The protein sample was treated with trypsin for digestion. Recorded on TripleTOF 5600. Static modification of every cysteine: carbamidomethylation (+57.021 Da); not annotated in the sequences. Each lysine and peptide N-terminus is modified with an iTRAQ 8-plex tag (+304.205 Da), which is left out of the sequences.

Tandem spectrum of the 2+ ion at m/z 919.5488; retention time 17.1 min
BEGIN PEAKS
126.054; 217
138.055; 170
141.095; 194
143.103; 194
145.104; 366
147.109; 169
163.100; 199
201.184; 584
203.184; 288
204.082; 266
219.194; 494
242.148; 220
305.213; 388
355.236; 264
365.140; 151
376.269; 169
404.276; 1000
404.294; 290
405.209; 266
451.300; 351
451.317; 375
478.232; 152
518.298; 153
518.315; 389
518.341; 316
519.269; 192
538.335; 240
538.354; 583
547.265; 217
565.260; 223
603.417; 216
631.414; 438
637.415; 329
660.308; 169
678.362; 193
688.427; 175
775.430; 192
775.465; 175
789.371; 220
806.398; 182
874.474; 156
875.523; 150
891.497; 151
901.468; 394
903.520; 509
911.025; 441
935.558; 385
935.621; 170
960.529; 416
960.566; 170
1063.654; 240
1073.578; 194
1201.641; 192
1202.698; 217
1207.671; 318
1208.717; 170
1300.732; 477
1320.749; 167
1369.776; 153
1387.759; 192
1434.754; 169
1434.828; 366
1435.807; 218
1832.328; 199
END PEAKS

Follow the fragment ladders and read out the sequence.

Precursor m/z 919.5488 at 2+ works out to 1837.083 Da neutral mass.

Stepping through the y ions from the C-terminus, beginning from water plus a proton (19.018):
y1 451.317: +432.299 = K(+304.21)
y2 538.354: +87.037 = S
y3 637.415: +99.061 = V
y 1063.654: +426.239 = residues left unassigned
y 1434.828: +371.174 = residues left unassigned
Gap between the last y ion and the whole peptide (MH+): 403.26 = V with the terminal +304.21

We read the b series from the N-terminus, starting from a proton (1.007):
b1 404.276: +403.269 = V with the terminal +304.21
b2 518.315: +114.039 = N
b3 631.414: +113.099 = L/I
b4 688.427: +57.013 = G
b5 775.465: +87.038 = S
b6 903.520: +128.055 = Q
b7 960.529: +57.009 = G
b 1300.732: +340.203 = residues left unassigned
b 1387.759: +87.027 = S
Last b -> MH+ - H2O (whole peptide): 432.32 = K(+304.21)

Between the cleavages of b 960.529 and y 637.415, by the precursor mass: 241.15 = a mass that would fit L/I + Q

Putting the steps together: VNLGSQG[241.15 Da]VSK. This is not a full sequence. I and L are not distinguished.

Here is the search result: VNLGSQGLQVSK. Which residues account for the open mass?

- LQ: calculated 241.143, observed 241.15
Whole peptide: calculated 1837.088 Da, measured 1837.083.

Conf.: 0.99
Explained peaks:
451.317,y1
538.354,y2
637.415,y3
1063.654,y7
1207.671,y9
1434.828,y11
404.276,b1
518.315,b2
631.414,b3
688.427,b4
775.465,b5
903.520,b6
960.529,b7
1300.732,b10
1387.759,b11
1369.776,b11-H2O
603.417,a3
875.523,a6
911.025,parent-NH3^2+
305.213,tag ion